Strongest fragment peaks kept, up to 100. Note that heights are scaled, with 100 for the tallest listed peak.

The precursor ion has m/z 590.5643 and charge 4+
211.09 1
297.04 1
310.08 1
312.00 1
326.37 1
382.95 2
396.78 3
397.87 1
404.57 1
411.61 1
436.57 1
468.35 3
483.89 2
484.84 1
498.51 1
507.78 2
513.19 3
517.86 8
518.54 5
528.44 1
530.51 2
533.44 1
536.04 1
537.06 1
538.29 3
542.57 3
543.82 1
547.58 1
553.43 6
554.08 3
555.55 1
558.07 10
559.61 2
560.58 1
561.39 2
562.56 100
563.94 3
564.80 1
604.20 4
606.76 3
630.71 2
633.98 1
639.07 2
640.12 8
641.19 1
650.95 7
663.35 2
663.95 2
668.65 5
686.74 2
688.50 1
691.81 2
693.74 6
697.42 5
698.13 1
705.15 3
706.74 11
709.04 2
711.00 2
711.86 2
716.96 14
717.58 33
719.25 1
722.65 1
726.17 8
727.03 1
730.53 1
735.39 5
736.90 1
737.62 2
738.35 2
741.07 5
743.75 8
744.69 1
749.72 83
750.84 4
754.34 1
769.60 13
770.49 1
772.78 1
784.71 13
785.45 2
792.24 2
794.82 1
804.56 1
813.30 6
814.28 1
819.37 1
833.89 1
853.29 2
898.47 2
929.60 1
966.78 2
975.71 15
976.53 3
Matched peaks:
468.35  y7²⁺
640.12  y10²⁺ +EDV
697.42  y11²⁺ +D
741.07  y12²⁺ +S
784.71  y13²⁺ +S
975.71  y16²⁺ +PE[Carbamidomethyl]V
716.96  y18³⁺ +AK
749.72  y19³⁺ +P
396.78  b7²⁺
Interpretation: LPAKPE[Carbamidomethyl]VSSDEDVQYRVITR [0.35]; alternatively [Carbamidomethyl]-LPAKPEVSSDEDVQYRVITR [0.30]; alternatively LPAK[Carbamidomethyl]PEVSSDEDVQYRVITR [0.10]

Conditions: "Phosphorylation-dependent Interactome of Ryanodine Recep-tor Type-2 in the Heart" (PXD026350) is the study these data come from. The sample was prepared from Mus musculus. Sample conditions: material: heart ventricle lysate. Proteolysis was carried out with trypsin. The instrument was LTQ Orbitrap Discovery, and the fragmentation method was CID. Fragment tolerance: 0.5 m/z.